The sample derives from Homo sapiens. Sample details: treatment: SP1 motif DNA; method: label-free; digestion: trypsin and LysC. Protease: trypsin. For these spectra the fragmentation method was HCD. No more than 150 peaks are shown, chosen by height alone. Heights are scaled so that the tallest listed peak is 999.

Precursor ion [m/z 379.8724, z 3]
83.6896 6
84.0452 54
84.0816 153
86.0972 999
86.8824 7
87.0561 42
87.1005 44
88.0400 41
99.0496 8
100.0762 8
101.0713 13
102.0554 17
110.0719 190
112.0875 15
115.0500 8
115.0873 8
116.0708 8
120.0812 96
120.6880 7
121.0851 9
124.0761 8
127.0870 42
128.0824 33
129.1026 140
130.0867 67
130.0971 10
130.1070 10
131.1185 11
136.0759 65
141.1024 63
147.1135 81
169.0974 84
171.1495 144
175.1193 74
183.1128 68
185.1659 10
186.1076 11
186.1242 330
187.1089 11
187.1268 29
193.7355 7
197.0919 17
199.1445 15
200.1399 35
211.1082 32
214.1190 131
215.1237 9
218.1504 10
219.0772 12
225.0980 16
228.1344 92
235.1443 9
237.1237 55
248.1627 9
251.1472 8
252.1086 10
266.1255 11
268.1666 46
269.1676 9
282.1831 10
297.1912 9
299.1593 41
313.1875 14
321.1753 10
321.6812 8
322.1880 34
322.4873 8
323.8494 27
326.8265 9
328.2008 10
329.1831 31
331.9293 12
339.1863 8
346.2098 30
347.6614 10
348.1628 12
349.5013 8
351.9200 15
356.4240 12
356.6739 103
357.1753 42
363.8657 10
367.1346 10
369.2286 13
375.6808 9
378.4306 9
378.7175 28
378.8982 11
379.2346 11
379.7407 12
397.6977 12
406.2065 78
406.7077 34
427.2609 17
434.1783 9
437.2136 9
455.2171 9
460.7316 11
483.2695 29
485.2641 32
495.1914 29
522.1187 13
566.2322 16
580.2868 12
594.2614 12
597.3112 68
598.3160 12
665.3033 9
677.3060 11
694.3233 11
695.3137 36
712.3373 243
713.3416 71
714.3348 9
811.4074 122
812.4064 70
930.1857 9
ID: INVVN[Deamidated]NHQAK (0.99)
Modifications: deamidation on N5 | Theoretical neutral mass: 1136.5938 Da | Error: +1.4 ppm | Source protein: Polymerase delta-interacting protein 3 (POLDIP3, Q9BY77) | Protein's organism: Homo sapiens | Residues whose order the peaks leave open: I1-N2
Peak annotations:
  84.05 Q-NH3 immonium
  84.08 K-NH3 immonium
  86.10 L/I immonium
  87.06 N immonium
  87.10 L/I immonium 13C
  101.07 Q immonium
  110.07 H immonium
  129.10 y_1-H2O
  130.09 y_1-NH3
  130.11 y_1-H2O 13C
  147.11 y_1
  171.15 internal VV-CO
  186.12 internal NV-CO
  187.13 internal NV-CO 13C
  199.14 internal VV
  200.14 a_2
  211.11 b_2-NH3
  214.12 internal NV
  215.12 internal NV 13C
  218.15 y_2
  228.13 b_2
  252.11 internal NH
  266.13 internal HQ
  299.16 y_5^2
  313.19 internal NVV
  328.20 y_3-H2O
  329.18 y_3-NH3
  346.21 y_3
  348.16 y_6-NH3^2
  356.67 y_6^2
  357.18 y_6^2 13C
  367.13 internal N[Deamidated]NH
  397.70 y_7-NH3^2
  406.21 y_7^2
  406.71 y_7^2 13C
  460.73 b_8^2
  483.27 y_4
  580.29 y_5-NH3
  597.31 y_5
  598.32 y_5 13C
  695.31 y_6-NH3
  712.34 y_6
  713.34 y_6 13C
  811.41 y_7
  812.41 y_7 13C